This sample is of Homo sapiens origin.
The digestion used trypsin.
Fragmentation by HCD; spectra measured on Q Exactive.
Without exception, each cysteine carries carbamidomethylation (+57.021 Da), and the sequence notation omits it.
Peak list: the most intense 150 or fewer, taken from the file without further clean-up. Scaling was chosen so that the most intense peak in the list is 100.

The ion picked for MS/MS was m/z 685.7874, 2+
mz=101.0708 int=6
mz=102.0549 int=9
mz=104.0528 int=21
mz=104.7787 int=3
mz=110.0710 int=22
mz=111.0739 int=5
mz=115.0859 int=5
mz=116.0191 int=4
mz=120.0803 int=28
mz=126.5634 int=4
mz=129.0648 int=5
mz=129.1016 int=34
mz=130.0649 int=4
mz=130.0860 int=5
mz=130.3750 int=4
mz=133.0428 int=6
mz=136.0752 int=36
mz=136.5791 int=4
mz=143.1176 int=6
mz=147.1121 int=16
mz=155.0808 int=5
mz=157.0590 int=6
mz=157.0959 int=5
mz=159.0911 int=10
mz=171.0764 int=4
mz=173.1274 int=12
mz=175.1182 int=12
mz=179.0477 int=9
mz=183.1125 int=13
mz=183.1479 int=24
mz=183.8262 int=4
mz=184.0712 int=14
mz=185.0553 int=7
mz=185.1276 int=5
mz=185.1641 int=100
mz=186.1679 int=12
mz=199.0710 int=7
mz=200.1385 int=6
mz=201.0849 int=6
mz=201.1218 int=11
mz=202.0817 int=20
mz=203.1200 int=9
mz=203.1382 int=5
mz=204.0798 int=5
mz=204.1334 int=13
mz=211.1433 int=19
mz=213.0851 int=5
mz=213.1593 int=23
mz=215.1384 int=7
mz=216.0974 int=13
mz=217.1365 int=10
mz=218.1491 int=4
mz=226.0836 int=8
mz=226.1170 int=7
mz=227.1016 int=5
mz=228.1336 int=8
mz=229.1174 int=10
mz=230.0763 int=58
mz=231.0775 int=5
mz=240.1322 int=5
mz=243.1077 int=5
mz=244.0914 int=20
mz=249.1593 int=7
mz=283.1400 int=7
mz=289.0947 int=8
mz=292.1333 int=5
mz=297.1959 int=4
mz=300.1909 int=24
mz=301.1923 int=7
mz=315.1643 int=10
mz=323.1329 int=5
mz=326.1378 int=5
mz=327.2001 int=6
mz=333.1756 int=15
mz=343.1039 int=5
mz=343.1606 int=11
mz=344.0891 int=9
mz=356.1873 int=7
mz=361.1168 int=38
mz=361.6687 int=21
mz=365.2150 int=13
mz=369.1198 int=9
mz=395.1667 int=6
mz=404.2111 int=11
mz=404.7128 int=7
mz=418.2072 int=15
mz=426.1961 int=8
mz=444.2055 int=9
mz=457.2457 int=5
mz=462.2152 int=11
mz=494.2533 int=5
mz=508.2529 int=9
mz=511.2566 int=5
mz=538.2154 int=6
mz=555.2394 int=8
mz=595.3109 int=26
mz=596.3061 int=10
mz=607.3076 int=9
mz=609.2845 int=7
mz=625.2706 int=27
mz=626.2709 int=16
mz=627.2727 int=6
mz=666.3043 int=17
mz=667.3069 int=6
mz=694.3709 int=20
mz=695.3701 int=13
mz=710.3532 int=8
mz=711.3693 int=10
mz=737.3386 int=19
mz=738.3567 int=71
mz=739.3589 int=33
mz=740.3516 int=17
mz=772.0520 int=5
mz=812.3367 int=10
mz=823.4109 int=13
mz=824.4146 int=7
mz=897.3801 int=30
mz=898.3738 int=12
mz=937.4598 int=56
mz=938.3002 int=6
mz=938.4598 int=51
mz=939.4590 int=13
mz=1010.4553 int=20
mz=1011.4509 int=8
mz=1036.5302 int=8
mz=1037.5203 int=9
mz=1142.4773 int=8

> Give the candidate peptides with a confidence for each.
NDMLCAGFEEGK
Reliability: 99%

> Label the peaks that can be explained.
147.1121	y1
204.1334	y2
333.1756	y3
462.2152	y4
609.2845	y5
666.3043	y6
737.3386	y7
897.3801	y8
1010.4553	y9
230.0763	b2
361.1168	b3
129.1016	y1-H2O
130.0860	y1-NH3
315.1643	y3-H2O
444.2055	y4-H2O
343.1039	b3-H2O
344.0891	b3-NH3
202.0817	a2
289.0947	internal-CAG
102.0549	immonium E
104.0528	immonium M
120.0803	immonium F
133.0428	immonium C(cam)
231.0775	b2 iso1
667.3069	y6 iso1
1011.4509	y9 iso1

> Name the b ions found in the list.
b2 and b3.

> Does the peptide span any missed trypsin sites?
No missed cleavages.

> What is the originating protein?
Serine protease 27 (PRSS27, Q9BQR3), residues 210 to 221.

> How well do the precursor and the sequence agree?
Taking 685.7894 as the calculated m/z, the error equals -2.9 ppm.